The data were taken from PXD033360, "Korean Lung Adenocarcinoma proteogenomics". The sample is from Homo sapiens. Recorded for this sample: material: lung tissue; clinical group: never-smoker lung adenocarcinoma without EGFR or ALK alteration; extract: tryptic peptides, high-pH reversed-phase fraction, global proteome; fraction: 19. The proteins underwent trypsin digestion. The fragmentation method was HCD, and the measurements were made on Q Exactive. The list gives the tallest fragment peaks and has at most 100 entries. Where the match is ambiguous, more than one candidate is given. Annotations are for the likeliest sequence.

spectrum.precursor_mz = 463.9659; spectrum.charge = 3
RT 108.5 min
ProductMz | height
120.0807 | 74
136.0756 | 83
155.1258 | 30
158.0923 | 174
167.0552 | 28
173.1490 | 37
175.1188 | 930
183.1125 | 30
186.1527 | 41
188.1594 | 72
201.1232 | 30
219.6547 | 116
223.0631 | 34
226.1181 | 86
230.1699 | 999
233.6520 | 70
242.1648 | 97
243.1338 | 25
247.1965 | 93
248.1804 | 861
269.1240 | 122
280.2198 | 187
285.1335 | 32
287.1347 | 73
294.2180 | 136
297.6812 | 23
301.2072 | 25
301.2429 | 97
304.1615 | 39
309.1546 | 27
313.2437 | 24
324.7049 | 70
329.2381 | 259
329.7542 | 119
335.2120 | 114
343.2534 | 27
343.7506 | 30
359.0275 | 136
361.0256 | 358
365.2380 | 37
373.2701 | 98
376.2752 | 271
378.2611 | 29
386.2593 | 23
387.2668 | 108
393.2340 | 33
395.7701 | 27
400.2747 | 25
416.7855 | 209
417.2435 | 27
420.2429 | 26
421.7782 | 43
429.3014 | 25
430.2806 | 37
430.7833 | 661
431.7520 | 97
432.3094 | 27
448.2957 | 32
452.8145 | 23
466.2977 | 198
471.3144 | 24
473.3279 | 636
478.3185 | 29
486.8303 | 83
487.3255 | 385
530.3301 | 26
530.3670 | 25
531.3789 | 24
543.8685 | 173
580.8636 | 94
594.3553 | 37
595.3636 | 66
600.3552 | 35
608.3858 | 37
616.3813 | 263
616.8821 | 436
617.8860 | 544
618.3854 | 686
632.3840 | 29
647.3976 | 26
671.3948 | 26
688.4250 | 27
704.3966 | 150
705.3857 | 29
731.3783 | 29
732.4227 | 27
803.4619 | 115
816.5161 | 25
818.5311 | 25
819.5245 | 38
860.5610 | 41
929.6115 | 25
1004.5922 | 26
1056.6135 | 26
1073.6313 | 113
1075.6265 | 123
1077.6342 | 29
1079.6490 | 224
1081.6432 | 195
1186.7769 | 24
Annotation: 230.1699 tag ion; 175.1188 y1; 430.7833 b4++; 487.3255 b5++; 158.0923 y1-NH3; 543.8685 b6++; 704.3966 y6; 294.2180 b1++; 803.4619 y7; 387.2668 b3++; 287.1347 y2-NH3; 421.7782 b4-H2O++; 860.5610 b4; 304.1615 y2; 608.3858 b7++; 343.7506 b2++; 478.3185 b5-H2O++; 378.2611 b3-H2O++; 417.2435 y3; 530.3301 y4
Sequence: [TMT6plex]-K[TMT6plex]VSSLIER (near certain)
Modifications: a TMT 6/10/11-plex tag on the N-terminus and a TMT 6/10/11-plex tag on K1 | Chemical formula: C56[13C]8H114N14[15N]2O17 | Precursor mass error: +0.1 ppm | Share of listed intensity explained: 33% | Cleavages seen: 7 of 7 | Organism: Homo sapiens | Precursor neutral mass: 1388.876 Da | Cleavage: one end was not made by the enzyme | Order taken from the database: none